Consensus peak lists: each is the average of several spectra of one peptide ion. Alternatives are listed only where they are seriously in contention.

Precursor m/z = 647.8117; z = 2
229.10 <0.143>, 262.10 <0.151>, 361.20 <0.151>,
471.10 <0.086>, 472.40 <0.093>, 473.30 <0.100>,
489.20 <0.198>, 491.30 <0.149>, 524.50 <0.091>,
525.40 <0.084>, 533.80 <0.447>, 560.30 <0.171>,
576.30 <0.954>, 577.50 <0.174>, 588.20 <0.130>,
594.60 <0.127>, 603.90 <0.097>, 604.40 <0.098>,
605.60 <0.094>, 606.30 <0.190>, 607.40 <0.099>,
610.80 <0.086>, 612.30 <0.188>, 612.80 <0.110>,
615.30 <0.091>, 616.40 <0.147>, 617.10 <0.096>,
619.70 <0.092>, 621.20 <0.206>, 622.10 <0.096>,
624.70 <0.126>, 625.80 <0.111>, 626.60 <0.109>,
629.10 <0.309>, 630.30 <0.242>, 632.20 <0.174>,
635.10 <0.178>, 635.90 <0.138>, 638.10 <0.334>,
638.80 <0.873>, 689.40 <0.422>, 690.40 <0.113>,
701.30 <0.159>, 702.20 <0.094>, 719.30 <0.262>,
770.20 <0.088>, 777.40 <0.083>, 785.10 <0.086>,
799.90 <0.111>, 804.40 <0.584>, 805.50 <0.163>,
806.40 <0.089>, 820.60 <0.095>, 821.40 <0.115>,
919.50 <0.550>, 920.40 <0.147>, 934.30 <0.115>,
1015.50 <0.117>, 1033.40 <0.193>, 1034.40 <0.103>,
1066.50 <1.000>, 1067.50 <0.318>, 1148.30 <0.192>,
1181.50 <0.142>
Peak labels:
m/z 262.10: y2
m/z 361.20: y3
m/z 489.20: y4
m/z 576.30: y5
m/z 689.40: y6
m/z 804.40: y7
m/z 919.50: y8
m/z 1066.50: y9
m/z 533.80: y9^2+
m/z 1181.50: y10
m/z 229.10: b2
m/z 491.30: b4
m/z 606.30: b5
m/z 719.30: b6
m/z 1033.40: b9
m/z 588.20: b5-H2O
m/z 701.30: b6-H2O
m/z 1015.50: b9-H2O
m/z 638.80: precursor-H2O^2+
m/z 607.40: b5 iso1
m/z 690.40: y6 iso1
m/z 702.20: b6-H2O iso1
m/z 805.50: y7 iso1
m/z 920.40: y8 iso1
m/z 1034.40: b9 iso1
m/z 1067.50: y9 iso1
Likeliest peptide: LDFDDLSQVDK [high]
PTMs: none | Theoretical neutral mass: 1293.6089 Da | Intensity explained: 61% | Bond coverage: 9 of 10 | Order not fixed by the main ion series: D10-K11

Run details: The sample was taken from Schizosaccharomyces pombe. Tandem mass spectra were obtained by CID. Fragment m/z values are accurate only to about 0.5.